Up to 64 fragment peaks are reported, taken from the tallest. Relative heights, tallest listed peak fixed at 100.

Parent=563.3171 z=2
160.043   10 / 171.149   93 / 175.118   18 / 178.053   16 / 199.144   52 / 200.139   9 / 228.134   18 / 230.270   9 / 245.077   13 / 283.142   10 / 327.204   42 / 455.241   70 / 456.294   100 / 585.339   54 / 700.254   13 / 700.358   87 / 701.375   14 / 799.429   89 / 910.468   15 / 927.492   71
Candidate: VVQVDEPALR
Estimated probability: 0.99
Formula: C49H84N14O16
Calculated mass: 1124.6190 Da
Share of listed intensity explained: 91%
Bond coverage: 6 of 9
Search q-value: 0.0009
Annotation: 175.118 [y1], 456.294 [y4], 585.339 [y5], 700.358 [y6], 799.429 [y7], 927.492 [y8], 199.144 [b2], 327.204 [b3], 910.468 [y8-17], 455.241 [y8-18^2], 171.149 [a2], 200.139 [VQ-28 internal], 228.134 [VQ internal], 245.077 [DE internal]

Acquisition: Recorded for this sample: organism: Medusavirus; material: purified virus particles; extract: whole virion proteins, tryptic digest; genome: AP018495. Cleaved with trypsin. The data come from Q Exactive Plus.